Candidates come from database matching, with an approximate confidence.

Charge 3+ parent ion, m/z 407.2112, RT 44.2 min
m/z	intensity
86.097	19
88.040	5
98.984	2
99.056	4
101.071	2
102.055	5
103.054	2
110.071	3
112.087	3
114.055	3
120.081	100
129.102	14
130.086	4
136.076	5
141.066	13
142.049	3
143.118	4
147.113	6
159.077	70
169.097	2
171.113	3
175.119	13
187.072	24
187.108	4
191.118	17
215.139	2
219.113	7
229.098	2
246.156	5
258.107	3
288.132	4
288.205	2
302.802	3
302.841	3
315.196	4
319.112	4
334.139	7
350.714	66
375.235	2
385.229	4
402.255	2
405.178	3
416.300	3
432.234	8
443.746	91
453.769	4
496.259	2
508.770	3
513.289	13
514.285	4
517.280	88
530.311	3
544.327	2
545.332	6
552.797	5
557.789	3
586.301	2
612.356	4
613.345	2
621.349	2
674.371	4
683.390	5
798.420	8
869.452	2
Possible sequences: {"DAFADAVQRAR": "99%"}
Formula: C51H82N18O17
Calculated monoisotopic mass: 1218.6105 Da
Share of listed intensity explained: 78%
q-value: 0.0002
Protein match: Far upstream element-binding protein 2 (Khsrp, Q3U0V1)
Protein positions: 73-83
Taxon: Mus musculus
Stretches of unproven order: none
Fragment matches: 175.119 = y1, 246.156 = y2, 402.255 = y3, 530.311 = y4, 315.196 = y5++, 350.714 = y6++, 443.746 = y8++, 517.280 = y9++, 552.797 = y10++, 187.072 = b2, 334.139 = b3, 405.178 = b4, 385.229 = y3-NH3, 513.289 = y4-NH3, 612.356 = y5-NH3, 683.390 = y6-NH3, 798.420 = y7-NH3, 869.452 = y8-NH3, 508.770 = y9-NH3++, 88.040 = a1, 159.077 = a2, 143.118 = int AV-CO, 171.113 = int AV, 191.118 = int AF-CO, 219.113 = int AF, 258.107 = int ADA, 101.071 = Imm-Q, 112.087 = Imm-R-NH3, 120.081 = Imm-F

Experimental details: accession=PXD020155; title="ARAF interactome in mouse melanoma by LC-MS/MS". This one is from Mus musculus. Conditions of this sample: strain: NRAS-mutated mouse melanoma cells; material: cultured melanoma cells; medium: HAM F-12 with 10% fetal bovine serum; extract: anti-ARAF immunoprecipitation, on-bead tryptic digest. The peptides come from proteins digested with trypsin. Note that the data were acquired on Q Exactive HF-X with HCD fragmentation.